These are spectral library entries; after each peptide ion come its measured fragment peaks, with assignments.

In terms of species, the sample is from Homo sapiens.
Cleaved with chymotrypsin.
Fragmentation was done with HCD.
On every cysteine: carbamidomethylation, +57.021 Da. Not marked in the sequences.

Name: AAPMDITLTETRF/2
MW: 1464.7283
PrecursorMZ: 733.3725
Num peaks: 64
129.102 11
132.102 2
136.076 7
141.102 2 AP-CO internal
143.081 4 b_2
143.118 2
148.509 4
153.102 15
159.092 3
166.086 2 y_1
169.097 3 AP internal
169.133 3
173.128 5
178.313 6
178.320 38
182.081 5
183.149 3
197.128 3 IT-H2O internal
201.105 31 PM-CO internal
201.123 6
211.144 3
213.087 2
215.139 3 IT internal
229.100 16 PM internal
229.155 3
240.134 7 b_3
242.150 2
294.181 3
322.187 3 y_2
344.128 72 PMD internal
415.164 3 APMD internal
423.235 18 y_3
429.217 17
445.175 3
457.212 15 PMDI internal
486.202 2 b_5
500.254 2
540.249 9
552.278 11 y_4
558.259 7 PMDIT internal
579.795 8
588.801 2
599.286 3 b_6
643.348 3
653.326 46 y_5
662.334 33 y_11 2+
671.344 3 PMDITL internal
684.365 4
697.850 2 y_12 2+
717.058 4
720.388 3
750.418 3
766.409 40 y_6
823.433 4
849.446 3 y_7-H2O
867.457 100 y_7
948.500 2
980.541 37 y_8
1077.559 3 y_9-H2O
1095.568 90 y_9
1208.599 4 y_10-H2O
1226.608 43 y_10
1236.599 2
1323.660 16 y_11
Reliability: 99%

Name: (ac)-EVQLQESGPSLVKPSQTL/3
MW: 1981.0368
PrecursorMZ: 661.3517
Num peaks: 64
157.097 8 PS-CO internal
166.086 8
167.081 16 PS-H2O internal
173.128 11
178.316 47
178.323 10
185.092 11 PS internal
186.124 6
187.144 5
215.139 9 y_2-H2O
224.103 7
233.150 38 y_2
243.080 6
245.113 10
295.140 12 PSQ-H2O internal
298.176 5 PSL internal
313.151 20 PSQ internal
371.138 43
396.188 9
396.224 6
414.199 15 PSQT internal
424.219 14
441.246 12 KPSQ internal
484.223 5
524.285 6
527.283 12 y_5-H2O
528.266 9 y_5-NH3
542.294 13
545.293 35 y_5
596.277 6
640.324 11 b_5
649.674 6
655.378 8 y_6-H2O
673.388 31 y_6
749.914 8
754.446 9 y_7-H2O
769.367 18 b_6
772.456 30 y_7
828.399 6
856.398 24 b_7
860.974 6
867.438 6
875.453 11 b_16 2+
885.425 14 a_8
885.539 11 y_8
895.406 5 b_8-H2O
896.400 7 b_8-NH3
913.419 100 b_8
916.973 5 b_17-H2O 2+
942.477 6
972.573 15 y_9
1069.513 6 a_10
1076.663 10
1079.494 40 b_10-H2O
1097.505 33 b_10
1108.450 6
1182.594 14 a_11
1210.589 46 b_11
1281.662 23 a_12
1292.645 6 b_12-NH3
1309.656 56 b_12
1326.682 22
1437.748 12 b_13
1971.251 7
Reliability: 99%

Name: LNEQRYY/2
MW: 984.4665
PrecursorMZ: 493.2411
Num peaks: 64
102.055 6 imm. E
120.081 7
127.050 5
129.102 11
131.082 4
136.076 23 imm. Y
165.055 5
166.086 8
173.092 17
175.119 4
178.320 12
182.081 10 y_1
183.113 41
188.071 6
200.139 6 a_2
201.123 35
205.097 15
211.108 16 b_2-NH3
217.118 8
218.059 39
228.134 18 b_2
235.129 17
261.102 6
267.637 6
268.139 9
276.134 17
289.097 100
322.187 13
343.213 4
345.145 5 y_2
387.199 7
437.215 5
437.574 9
448.263 18
486.597 17
486.932 4
501.246 17 y_3
516.276 5
516.778 8
534.267 24
535.270 25
550.306 11
550.808 19
580.825 9
612.278 5 y_4-NH3
615.336 4
623.339 4
623.840 29
624.311 5 b_5-NH3
624.342 84
629.304 38 y_4
641.337 6 b_5
673.876 7
713.413 5
740.336 7 y_5-H2O
758.347 60 y_5
768.331 8
825.447 4
838.339 6
855.364 23 y_6-NH3
872.390 71 y_6
875.444 8
883.358 15
925.492 4
Reliability: 99%

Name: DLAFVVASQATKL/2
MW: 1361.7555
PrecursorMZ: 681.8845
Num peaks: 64
120.081 11 imm. F
129.102 23
178.314 6
178.321 11
191.118 9 AF-CO internal
201.123 60 a_2
216.098 3 SQ internal
219.113 12 AF internal
219.149 9 FV-CO internal
229.118 80 b_2
230.150 10 TK internal
247.144 7 FV internal
255.134 4
260.197 18 y_2
287.135 6 ASQ internal
300.156 100 b_3
301.187 3 ATK internal
318.181 9 AFV internal
341.219 3
354.203 4
358.172 6 ASQA internal
360.192 3
361.245 10 y_3
362.171 4
370.172 3
388.183 5 SQAT internal
399.224 4
402.202 3
417.250 5 AFVV internal
419.229 8 a_4
432.282 11 y_4
433.209 5
441.210 5
447.224 34 b_4
454.303 4
457.241 7
459.220 6
501.271 4
516.279 3
518.298 7 a_5
540.278 7
543.314 3 y_5-NH3
546.293 18 b_5
556.310 4
558.289 4
560.341 6 y_5
617.330 3
629.363 3 y_6-H2O
639.347 4
645.361 6 b_6
647.373 27 y_6
686.383 5
700.400 4 y_7-H2O
703.378 4
716.398 4 b_7
718.410 46 y_7
799.467 6 y_8-H2O
804.426 3
817.478 85 y_8
898.536 4 y_9-H2O
916.547 57 y_9
1002.526 3 b_10
1063.615 35 y_10
1134.652 19 y_11
Reliability: 99%

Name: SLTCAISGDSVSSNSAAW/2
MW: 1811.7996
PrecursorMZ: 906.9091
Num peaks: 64
148.507 12
159.092 15 imm. W
173.128 11 a_2
178.318 100
188.070 68
201.123 15 b_2
202.082 5 SN internal
205.097 58 y_1
216.098 6
229.154 15
230.113 5 SAA internal
262.085 7 TC internal
271.104 6 SSN-H2O internal
276.134 54 y_2
284.161 6 b_3-H2O
289.114 6 SSN internal
302.171 11 b_3
333.123 14 TCA internal
342.141 5
345.159 10 CAI internal
353.182 8
358.136 9
412.146 5
424.219 20
429.173 9
442.230 13
444.191 11 b_4-H2O
446.206 7 LTCA internal
447.184 7
462.201 5 b_4
483.183 7
500.210 9
501.194 7
515.228 34 b_5-H2O
518.221 13
533.238 32 b_5
618.327 10 a_6
628.312 26 b_6-H2O
646.322 30 b_6
715.342 6 b_7-H2O
716.282 7
722.311 6 y_7
725.320 5
733.354 11 b_7
734.295 8
803.316 13
821.325 12
856.343 6
857.331 7
874.354 13
892.369 7
916.399 5
946.383 6
960.411 6
963.400 9
974.422 10 b_10-H2O
987.438 5
992.431 8 b_10
1005.447 6
1055.479 8
1073.492 7 b_11-H2O
1091.503 7 b_11
1160.518 5 b_12-H2O
1167.489 6 y_12
Reliability: 99%